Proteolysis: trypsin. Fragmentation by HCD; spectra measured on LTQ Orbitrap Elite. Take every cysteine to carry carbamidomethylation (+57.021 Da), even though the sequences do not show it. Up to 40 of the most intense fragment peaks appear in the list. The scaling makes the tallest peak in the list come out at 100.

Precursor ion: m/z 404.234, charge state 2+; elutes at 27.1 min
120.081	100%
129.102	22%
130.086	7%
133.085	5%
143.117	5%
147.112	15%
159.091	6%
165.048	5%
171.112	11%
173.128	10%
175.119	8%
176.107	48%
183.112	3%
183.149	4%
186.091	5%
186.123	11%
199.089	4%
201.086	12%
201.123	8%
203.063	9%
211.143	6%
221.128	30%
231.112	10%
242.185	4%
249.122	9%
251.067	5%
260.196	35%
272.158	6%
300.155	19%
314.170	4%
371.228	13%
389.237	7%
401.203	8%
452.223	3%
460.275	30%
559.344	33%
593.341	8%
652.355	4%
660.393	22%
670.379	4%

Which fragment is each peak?
147.112 is y1; 260.196 is y2; 389.237 is y3; 460.275 is y4; 559.344 is y5; 660.393 is y6; 249.122 is b2; 129.102 is y1-18; 130.086 is y1-17; 242.185 is y2-18; 371.228 is y3-18; 231.112 is b2-18; 221.128 is a2; 143.117 is internal-VA-28; 171.112 is internal-VA; 173.128 is internal-TV-28; 183.112 is internal-TV-18; 201.086 is internal-AE; 201.123 is internal-TV; 272.158 is internal-TVA; 300.155 is internal-VAE; 314.170 is internal-AEL; 401.203 is internal-TVAE; 120.081 is F immonium

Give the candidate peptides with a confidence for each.
FTVAELK
P(correct): 99%

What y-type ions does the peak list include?
y1, y2, y3, y4, y5 and y6.

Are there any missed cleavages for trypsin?
No missed cleavages.